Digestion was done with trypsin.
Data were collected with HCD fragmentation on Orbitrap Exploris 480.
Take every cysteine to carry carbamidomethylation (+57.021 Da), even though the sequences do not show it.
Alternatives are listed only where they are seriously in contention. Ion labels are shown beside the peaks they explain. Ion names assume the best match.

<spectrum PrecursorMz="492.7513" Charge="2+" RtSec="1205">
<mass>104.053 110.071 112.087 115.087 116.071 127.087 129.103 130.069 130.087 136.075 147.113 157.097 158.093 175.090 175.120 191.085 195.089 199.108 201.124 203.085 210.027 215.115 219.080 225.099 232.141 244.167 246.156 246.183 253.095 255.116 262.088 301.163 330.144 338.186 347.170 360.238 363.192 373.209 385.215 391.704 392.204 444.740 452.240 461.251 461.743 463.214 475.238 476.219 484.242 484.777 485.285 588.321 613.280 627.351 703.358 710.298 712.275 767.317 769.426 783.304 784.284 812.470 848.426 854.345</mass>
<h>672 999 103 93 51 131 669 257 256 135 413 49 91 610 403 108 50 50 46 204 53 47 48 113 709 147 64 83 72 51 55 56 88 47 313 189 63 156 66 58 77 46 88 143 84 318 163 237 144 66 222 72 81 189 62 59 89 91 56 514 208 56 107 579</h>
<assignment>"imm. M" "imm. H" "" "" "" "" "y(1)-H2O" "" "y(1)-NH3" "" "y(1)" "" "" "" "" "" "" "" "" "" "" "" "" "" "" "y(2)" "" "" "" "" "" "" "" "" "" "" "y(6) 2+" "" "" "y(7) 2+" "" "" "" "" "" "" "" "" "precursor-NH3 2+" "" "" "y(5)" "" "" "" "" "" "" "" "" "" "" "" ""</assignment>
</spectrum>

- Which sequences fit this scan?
  TTGHMVNPK
Conf.: 99%

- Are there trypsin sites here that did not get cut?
  None were missed.